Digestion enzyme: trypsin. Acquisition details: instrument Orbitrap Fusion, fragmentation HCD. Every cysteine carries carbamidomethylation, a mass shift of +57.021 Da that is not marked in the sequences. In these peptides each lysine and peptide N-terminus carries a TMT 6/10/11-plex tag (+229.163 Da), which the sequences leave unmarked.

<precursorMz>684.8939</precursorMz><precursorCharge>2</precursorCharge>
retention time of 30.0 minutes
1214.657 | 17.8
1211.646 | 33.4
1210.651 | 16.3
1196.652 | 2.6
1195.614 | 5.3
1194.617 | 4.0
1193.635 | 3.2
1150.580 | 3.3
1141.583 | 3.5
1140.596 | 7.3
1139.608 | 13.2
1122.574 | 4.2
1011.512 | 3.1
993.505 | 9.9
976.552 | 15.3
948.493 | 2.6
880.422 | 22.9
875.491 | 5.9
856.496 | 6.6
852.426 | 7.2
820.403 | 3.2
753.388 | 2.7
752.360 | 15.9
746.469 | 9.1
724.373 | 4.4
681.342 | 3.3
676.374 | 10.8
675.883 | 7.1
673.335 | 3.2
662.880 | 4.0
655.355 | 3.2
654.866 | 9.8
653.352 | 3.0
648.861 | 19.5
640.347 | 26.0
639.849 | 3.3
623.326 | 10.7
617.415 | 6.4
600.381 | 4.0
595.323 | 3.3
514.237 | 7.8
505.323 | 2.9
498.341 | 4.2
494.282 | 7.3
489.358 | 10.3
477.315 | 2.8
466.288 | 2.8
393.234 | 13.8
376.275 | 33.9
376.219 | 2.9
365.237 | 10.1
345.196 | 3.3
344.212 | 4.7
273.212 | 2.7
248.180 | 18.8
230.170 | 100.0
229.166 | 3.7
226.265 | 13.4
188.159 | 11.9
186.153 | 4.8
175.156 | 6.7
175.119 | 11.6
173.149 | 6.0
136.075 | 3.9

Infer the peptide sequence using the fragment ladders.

Converting the precursor at m/z 684.8939 (2+) to neutral mass gives 1367.773 Da.

Stepping through the y ions from the C-terminus, beginning from water plus a proton (19.018):
y1 376.275: +357.257 = K(+229.16)
y2 489.358: +113.083 = L/I
y3 617.415: +128.057 = Q
y4 746.469: +129.054 = E
y6 976.552: +230.083 = a gap that may be E + T (this step gives no order)
Difference between MH+ and the last y ion: 392.23 = Y with the terminal +229.16

b ions, from the N-terminus, starting at a proton (1.007):
b1 393.234: +392.227 = Y with the terminal +229.16
b2 494.282: +101.048 = T
b3 623.326: +129.044 = E
b4 752.360: +129.034 = E
b5 880.422: +128.062 = Q
b6 993.505: +113.083 = L/I
From: last b ion; to: whole peptide (MH+ - H2O); difference: 357.26 = K(+229.16)

The matched peptide reads YTEEQIK and has a calculated mass of 1367.770 Da. The ladders do not distinguish L from I.

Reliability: 0.99
Annotation:
376.275	y1
489.358	y2
617.415	y3
746.469	y4
875.491	y5
976.552	y6
393.234	b1
494.282	b2
623.326	b3
752.360	b4
880.422	b5
993.505	b6
600.381	y3-NH3
365.237	a1
466.288	a2
595.323	a3
724.373	a4
852.426	a5
675.883	p-H2O(2+)
676.374	p-NH3(2+)
136.075	imm Y
230.170	tag ion